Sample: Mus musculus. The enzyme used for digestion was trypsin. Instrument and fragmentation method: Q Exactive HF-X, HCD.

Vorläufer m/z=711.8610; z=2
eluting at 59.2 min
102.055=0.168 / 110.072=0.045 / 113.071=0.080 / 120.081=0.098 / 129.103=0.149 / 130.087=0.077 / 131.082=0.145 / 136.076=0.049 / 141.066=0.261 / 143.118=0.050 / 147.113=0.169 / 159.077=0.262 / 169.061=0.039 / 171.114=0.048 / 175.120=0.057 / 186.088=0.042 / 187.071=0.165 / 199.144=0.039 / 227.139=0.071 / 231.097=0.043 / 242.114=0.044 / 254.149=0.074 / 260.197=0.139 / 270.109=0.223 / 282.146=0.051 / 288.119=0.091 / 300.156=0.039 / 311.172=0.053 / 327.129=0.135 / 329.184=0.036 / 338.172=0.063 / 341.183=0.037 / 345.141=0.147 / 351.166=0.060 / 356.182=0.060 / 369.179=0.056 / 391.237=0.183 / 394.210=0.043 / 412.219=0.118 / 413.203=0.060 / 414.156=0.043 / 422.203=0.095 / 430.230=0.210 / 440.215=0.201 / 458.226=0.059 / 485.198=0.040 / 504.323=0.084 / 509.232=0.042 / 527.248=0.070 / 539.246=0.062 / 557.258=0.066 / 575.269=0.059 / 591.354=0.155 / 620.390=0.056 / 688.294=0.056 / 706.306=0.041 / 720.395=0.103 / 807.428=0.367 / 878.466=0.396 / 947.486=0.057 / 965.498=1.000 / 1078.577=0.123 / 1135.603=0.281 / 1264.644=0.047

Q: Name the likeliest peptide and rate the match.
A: GTEGLSASESLMLK
How sure: high, 99%
Not ruled out: none found

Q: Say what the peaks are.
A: 965.498 y9+; 878.466 y8+; 807.428 y7+; 1135.603 y11+; 159.077 b2+; 141.066 b2-H2O+; 270.109 b3-H2O+; 430.230 a5+; 440.215 b5-H2O+; 391.237 y3+; 147.113 y1+; 102.055 immonium E; 187.071 internal EG; 591.354 y5+; 129.103 y1-H2O+; 345.141 b4+; 131.082 a2+; 260.197 y2+; 327.129 b4-H2O+; 1078.577 y10+; 720.395 y6+; 288.119 b3+; 504.323 y4+; 130.087 y1-NH3+; 527.248 b6-H2O+; 458.226 b5+; 947.486 y9-H2O+; 282.146 internal EGL-H2O; 143.118 internal GL-CO; 171.114 internal GL; 1264.644 y12+; 231.097 internal TE; 300.156 internal EGL; 169.061 internal EG-H2O; 329.184 internal GLSA

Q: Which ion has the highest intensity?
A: Ion: y9+. m/z: 965.498. Corresponds to the last 9 residues (SASESLMLK), charge 1+.